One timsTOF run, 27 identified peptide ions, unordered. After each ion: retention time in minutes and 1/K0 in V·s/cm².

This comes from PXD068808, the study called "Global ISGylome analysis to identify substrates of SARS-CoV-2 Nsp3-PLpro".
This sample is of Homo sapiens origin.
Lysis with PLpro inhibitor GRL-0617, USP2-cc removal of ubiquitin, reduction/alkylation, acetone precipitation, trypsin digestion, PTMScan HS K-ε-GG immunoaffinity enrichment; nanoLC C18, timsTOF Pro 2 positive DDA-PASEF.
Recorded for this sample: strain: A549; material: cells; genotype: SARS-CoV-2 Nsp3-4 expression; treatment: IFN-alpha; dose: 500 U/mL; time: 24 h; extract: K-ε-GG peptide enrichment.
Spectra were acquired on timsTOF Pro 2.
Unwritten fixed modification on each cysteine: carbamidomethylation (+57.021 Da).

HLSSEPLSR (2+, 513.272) RT 19.1 min; 1/K0 = 0.819
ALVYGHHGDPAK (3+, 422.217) RT 17.0 min; 1/K0 = 0.741
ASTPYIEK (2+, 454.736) RT 21.8 min; 1/K0 = 0.776
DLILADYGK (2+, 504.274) RT 35.5 min; 1/K0 = 0.812
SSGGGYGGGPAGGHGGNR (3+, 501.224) RT 14.4 min; 1/K0 = 0.760
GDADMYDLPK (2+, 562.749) RT 29.9 min; 1/K0 = 0.850
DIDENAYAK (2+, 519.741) RT 21.8 min; 1/K0 = 0.833
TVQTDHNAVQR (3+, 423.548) RT 14.6 min; 1/K0 = 0.719
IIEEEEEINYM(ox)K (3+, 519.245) RT 21.8 min; 1/K0 = 0.773
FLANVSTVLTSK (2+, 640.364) RT 38.0 min; 1/K0 = 0.920
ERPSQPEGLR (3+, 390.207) RT 18.0 min; 1/K0 = 0.744
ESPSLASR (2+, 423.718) RT 18.5 min; 1/K0 = 0.739
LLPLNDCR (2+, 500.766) RT 28.9 min; 1/K0 = 0.826
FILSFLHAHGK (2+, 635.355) RT 36.4 min; 1/K0 = 0.935
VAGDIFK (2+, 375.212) RT 27.8 min; 1/K0 = 0.712
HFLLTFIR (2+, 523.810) RT 40.8 min; 1/K0 = 0.859
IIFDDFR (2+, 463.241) RT 38.1 min; 1/K0 = 0.788
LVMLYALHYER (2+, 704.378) RT 38.4 min; 1/K0 = 1.004
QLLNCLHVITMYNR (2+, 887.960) RT 39.5 min; 1/K0 = 1.111
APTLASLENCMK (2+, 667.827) RT 36.3 min; 1/K0 = 0.948
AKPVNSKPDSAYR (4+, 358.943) RT 14.7 min; 1/K0 = 0.716
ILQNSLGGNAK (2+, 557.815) RT 30.8 min; 1/K0 = 0.855
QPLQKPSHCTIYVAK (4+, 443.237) RT 22.5 min; 1/K0 = 0.791
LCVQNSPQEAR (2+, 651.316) RT 20.6 min; 1/K0 = 0.896
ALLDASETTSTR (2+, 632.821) RT 26.1 min; 1/K0 = 0.904
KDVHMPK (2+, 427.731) RT 14.4 min; 1/K0 = 0.754
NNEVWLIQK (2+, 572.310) RT 34.7 min; 1/K0 = 0.856